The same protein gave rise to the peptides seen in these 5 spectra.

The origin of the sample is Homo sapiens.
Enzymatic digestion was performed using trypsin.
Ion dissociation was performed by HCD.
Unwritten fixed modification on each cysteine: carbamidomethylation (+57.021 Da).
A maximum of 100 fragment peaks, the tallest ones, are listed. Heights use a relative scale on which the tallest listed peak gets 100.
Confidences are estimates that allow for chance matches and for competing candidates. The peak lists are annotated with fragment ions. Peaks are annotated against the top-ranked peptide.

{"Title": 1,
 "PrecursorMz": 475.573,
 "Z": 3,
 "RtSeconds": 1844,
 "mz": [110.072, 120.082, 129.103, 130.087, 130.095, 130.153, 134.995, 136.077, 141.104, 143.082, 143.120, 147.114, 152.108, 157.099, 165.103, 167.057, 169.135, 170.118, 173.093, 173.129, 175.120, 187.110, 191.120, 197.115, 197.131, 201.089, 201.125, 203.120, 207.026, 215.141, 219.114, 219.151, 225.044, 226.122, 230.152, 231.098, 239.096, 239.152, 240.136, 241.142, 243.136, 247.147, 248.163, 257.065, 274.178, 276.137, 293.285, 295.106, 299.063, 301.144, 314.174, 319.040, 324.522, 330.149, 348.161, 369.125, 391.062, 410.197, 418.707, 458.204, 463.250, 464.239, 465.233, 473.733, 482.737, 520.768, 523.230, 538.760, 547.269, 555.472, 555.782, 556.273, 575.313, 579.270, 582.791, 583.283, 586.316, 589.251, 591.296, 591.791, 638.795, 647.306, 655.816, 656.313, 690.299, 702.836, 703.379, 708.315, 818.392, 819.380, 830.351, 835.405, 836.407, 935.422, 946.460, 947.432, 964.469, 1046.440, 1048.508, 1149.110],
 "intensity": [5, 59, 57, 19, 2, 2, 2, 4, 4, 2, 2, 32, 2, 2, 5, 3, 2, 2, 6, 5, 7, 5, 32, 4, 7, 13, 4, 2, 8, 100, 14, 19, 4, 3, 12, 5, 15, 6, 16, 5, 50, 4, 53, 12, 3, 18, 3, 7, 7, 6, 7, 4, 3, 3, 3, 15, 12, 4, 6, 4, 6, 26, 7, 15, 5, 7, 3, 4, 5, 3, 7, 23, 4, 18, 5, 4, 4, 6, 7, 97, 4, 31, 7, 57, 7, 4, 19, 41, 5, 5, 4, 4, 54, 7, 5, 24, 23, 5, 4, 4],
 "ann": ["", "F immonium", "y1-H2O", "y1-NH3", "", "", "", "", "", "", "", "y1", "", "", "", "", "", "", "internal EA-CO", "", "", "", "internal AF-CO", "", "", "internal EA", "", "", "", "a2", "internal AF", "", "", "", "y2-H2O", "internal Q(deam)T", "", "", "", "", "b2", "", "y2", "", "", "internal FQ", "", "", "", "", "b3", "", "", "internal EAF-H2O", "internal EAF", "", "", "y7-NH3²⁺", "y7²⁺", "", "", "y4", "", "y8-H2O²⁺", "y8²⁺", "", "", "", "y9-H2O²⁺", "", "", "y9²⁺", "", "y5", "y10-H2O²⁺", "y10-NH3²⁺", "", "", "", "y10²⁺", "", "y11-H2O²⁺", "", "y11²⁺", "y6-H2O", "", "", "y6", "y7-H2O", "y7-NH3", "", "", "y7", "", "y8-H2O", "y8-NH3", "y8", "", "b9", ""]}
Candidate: LEAFQKEDSQ(deam)TK
Posterior probability: 0.99

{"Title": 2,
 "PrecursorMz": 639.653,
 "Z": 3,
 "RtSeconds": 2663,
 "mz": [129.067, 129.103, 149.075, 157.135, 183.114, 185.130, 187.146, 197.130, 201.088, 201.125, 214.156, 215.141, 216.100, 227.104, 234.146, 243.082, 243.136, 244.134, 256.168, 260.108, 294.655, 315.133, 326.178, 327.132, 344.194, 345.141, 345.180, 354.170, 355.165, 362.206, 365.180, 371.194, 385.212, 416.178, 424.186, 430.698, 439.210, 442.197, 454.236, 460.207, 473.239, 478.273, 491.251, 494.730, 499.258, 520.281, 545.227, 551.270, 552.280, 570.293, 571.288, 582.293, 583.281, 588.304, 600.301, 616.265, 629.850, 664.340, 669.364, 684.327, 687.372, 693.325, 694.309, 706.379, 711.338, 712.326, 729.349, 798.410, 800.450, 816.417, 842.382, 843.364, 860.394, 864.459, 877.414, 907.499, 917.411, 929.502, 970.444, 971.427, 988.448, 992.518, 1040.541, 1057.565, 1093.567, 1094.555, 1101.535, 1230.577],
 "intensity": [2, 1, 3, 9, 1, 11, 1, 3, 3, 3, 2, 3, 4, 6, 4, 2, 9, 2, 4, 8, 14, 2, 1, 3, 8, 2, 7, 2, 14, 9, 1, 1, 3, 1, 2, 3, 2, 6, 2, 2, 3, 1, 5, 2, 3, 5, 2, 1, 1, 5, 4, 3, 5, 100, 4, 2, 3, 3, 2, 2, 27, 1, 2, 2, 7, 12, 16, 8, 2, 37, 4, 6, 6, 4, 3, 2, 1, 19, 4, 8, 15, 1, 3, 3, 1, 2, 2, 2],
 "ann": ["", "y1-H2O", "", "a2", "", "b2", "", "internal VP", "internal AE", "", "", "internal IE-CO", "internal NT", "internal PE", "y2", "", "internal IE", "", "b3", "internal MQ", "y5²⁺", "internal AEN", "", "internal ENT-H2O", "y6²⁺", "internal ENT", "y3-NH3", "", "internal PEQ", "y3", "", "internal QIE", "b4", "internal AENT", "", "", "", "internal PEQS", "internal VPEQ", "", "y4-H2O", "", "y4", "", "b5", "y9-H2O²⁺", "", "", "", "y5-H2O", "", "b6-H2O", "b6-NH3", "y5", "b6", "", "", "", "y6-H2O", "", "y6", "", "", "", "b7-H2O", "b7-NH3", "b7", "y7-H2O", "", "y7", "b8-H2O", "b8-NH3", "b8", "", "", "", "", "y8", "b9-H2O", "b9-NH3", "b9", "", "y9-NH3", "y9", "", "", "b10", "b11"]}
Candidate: LAAENTEMQIEVPEQSK
Posterior probability: 0.99

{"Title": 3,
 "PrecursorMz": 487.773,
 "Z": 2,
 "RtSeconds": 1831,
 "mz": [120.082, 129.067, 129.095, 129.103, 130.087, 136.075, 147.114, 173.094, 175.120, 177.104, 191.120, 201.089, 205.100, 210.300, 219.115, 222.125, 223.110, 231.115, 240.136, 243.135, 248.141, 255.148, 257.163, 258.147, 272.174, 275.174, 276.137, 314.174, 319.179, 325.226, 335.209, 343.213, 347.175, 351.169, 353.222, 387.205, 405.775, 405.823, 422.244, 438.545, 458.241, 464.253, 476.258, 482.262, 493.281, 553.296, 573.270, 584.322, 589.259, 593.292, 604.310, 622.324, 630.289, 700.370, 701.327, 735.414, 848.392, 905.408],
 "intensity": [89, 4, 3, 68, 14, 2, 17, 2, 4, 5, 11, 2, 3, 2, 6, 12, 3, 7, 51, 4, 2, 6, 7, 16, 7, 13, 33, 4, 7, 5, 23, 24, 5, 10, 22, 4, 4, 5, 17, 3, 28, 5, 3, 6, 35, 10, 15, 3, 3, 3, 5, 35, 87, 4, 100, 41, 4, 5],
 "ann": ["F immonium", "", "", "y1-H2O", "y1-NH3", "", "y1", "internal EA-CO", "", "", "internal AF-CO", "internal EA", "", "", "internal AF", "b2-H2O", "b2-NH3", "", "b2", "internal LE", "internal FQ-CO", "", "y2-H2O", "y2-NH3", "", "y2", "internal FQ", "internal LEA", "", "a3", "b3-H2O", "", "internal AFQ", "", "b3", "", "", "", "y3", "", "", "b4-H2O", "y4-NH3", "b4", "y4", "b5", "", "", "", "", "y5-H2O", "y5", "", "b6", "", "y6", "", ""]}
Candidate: (pyro)-QKLEAFQK
Posterior probability: 0.99

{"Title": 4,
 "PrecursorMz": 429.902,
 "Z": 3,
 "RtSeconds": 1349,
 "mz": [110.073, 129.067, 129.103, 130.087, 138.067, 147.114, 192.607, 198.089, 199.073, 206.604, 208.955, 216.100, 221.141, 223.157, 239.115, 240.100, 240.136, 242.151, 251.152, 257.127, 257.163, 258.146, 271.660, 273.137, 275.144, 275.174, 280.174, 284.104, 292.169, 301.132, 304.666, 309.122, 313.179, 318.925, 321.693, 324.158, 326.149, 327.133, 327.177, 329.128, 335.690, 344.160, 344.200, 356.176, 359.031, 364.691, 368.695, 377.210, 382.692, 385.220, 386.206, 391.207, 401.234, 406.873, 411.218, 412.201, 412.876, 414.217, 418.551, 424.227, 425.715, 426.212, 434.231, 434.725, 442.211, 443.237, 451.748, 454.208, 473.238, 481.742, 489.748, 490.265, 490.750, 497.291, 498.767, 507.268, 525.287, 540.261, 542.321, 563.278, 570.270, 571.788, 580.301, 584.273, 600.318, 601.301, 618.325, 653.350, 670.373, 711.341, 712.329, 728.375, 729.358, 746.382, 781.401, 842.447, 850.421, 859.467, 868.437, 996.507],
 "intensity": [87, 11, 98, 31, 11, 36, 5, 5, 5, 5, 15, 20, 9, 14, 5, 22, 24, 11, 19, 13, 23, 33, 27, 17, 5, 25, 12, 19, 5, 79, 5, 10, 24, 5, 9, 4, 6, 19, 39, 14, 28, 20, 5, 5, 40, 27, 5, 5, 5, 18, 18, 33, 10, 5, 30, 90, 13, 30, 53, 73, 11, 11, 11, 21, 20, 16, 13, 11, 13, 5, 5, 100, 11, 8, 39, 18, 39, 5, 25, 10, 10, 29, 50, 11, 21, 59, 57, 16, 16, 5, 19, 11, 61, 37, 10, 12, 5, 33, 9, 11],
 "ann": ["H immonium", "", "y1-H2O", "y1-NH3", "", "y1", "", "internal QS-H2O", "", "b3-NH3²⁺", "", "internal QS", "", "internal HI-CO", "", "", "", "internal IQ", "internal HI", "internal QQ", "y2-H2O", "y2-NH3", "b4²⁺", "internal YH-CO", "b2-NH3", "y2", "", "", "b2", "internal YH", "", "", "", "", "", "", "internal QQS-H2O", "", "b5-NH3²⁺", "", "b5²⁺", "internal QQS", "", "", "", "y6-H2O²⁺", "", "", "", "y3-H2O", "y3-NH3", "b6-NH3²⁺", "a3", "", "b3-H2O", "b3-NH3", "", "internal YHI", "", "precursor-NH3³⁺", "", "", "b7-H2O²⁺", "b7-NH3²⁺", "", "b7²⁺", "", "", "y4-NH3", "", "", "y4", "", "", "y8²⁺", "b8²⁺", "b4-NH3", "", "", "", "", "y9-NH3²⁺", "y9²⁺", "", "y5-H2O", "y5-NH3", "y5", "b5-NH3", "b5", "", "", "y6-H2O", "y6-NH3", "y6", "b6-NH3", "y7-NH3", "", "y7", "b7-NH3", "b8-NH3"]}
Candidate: KYHIQQSQQK
Posterior probability: 0.99

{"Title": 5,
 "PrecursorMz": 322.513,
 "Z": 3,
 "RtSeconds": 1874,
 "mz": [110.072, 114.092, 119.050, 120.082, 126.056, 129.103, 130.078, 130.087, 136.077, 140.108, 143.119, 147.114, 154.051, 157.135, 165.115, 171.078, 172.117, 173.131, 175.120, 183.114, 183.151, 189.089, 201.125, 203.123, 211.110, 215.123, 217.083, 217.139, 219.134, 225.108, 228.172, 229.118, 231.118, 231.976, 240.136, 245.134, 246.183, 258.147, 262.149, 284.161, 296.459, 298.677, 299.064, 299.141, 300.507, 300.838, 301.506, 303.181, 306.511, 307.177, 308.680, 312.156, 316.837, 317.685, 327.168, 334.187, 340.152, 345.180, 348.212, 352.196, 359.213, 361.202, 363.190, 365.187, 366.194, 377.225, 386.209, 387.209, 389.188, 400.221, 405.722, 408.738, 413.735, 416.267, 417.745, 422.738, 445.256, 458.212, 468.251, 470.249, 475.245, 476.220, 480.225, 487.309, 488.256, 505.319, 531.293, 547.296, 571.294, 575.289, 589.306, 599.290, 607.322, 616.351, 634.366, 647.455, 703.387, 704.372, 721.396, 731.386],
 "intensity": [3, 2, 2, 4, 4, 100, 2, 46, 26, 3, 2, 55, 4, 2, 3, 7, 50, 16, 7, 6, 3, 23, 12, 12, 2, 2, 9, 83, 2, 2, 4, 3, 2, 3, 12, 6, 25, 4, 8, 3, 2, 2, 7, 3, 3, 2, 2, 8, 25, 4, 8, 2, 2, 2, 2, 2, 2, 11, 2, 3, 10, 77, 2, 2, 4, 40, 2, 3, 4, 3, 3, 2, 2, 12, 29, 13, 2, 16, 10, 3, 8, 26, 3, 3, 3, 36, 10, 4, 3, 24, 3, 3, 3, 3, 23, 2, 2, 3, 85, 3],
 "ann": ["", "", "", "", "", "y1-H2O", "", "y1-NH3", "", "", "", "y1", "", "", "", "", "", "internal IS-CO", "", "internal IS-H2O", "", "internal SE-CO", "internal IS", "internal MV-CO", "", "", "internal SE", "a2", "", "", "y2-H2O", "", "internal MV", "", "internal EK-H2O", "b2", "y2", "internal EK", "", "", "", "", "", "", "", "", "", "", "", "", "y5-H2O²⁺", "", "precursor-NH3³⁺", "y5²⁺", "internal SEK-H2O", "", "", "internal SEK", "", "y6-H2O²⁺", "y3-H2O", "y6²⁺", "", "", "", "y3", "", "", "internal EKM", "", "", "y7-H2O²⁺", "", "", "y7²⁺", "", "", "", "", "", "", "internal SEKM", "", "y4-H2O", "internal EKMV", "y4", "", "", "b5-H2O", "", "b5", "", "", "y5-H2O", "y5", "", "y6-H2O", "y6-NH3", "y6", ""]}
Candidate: MISEKMVK
Posterior probability: 0.99

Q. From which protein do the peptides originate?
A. Sorting nexin-31 (SNX31, Q8N9S9).

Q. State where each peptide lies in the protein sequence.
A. QKLEAFQK (245-252), LEAFQKEDSQTK (247-258), MISEKMVK (375-382), LAAENTEMQIEVPEQSK (383-399), KYHIQQSQQK (402-411).

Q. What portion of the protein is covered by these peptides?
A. 49 of 440 residues, which is 11%.